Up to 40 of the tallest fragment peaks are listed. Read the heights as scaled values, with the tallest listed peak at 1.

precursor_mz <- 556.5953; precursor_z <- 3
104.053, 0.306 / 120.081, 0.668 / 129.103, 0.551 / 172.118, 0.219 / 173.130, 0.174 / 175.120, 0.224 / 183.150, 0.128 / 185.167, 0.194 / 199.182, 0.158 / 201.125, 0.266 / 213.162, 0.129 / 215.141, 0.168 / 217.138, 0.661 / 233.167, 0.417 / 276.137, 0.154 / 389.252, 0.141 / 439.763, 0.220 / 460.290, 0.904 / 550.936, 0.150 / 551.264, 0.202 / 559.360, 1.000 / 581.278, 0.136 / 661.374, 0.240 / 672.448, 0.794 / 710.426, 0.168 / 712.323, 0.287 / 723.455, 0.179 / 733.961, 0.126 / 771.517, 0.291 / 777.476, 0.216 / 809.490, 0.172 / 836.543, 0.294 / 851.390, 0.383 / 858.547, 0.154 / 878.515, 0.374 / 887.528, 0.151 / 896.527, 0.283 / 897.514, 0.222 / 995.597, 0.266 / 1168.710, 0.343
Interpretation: MIFDLTEDHIM[Oxidation]MR
Estimated probability: 50%
Other candidates: MIFDLTEDHIMM[Oxidation]R, probability 40%
Too few site-determining ions to place the modification firmly.
Observed mass: 1666.764 Da
Peak annotations, taking the likeliest candidate:
175.120: y1
581.278: y9^2
712.323: y11^2
217.138: a2
104.053: Imm-M
120.081: Imm-F
Likely also present: LSGLKPNVSVLVATIR (3+), giving b2 201.125, y3 389.252, y4 460.290, y5 559.360, b8 809.490, y8 858.547, y11 1168.710

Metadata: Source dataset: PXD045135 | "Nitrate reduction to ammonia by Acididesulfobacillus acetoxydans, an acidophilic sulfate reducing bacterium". The biological material was derived from Acididesulfobacillus acetoxydans. The sample: strain: DSM 29876; material: cells; medium: anoxic basal medium with glycerol and yeast extract; time: mid-exponential phase; treatment: nitrate as electron acceptor (20 mM nitrate). The proteins underwent trypsin digestion. Which instrument and fragmentation? Orbitrap Exploris 480 and HCD.